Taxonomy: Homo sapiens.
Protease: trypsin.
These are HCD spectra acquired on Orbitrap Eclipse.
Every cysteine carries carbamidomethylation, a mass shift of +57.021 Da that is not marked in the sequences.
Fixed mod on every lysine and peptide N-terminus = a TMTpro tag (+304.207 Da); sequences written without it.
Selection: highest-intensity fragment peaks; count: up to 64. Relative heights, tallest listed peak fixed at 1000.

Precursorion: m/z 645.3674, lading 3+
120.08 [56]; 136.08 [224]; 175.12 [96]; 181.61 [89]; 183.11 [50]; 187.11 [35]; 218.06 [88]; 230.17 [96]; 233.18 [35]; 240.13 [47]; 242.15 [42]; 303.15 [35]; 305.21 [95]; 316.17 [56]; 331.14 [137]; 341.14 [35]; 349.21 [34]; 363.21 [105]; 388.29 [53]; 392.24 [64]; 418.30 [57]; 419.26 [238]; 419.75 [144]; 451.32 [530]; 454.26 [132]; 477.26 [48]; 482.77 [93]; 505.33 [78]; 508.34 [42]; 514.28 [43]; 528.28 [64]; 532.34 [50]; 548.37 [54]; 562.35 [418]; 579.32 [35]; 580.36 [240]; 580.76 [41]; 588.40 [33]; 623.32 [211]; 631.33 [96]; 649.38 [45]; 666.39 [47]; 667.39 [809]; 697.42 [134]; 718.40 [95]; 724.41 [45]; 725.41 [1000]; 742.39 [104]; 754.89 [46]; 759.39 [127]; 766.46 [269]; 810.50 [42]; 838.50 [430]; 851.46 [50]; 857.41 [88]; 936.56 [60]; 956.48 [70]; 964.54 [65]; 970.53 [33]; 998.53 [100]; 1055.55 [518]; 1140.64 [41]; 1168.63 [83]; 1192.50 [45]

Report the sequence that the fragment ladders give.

Precursor neutral mass is 1933.080 Da (m/z 645.3674, charge state 3+).

y series | from C-terminus | start H2O + H+ (19.018):
y1 451.32: +432.30 = K(+304.21)
y2 580.36: +129.04 = E
y3 667.39: +87.03 = S
y4 766.46: +99.07 = V
y6 936.56: +170.10 = a gap consistent with A + V, or G + L/I
Taking the last y ion from MH+ leaves 997.53 = a gap, left open

b-ion series, N-terminus onward, starting at 1.007 (a proton):
b1 392.24: +391.23 = S with the terminal +304.21
b2 505.33: +113.09 = L/I
b3 562.35: +57.02 = G
b4 725.41: +163.06 = Y
b5 838.50: +113.09 = L/I
b6 998.53: +160.03 = C(+57.02)
b7 1055.55: +57.02 = G
b8 1168.63: +113.08 = L/I

The matched peptide reads SLGYLCGLVSEK and has a calculated mass of 1933.084 Da. Note that the steps do not separate L from I.

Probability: 0.99
Assigned peaks: 725.41 = b4, 667.39 = y3, 451.32 = y1, 1055.55 = b7, 838.50 = b5, 562.35 = b3, 766.46 = y4, 580.36 = y2, 136.08 = imm(Y), 331.14 = internal LCG, 697.42 = a4, 998.53 = b6, 305.21 = whole tag, 218.06 = internal CG, 1168.63 = b8, 505.33 = b2, 392.24 = b1, 936.56 = y6, 477.26 = y10+++, 649.38 = y3-H2O, 810.50 = a5, 1140.64 = a8, 187.11 = internal VS, 970.53 = a6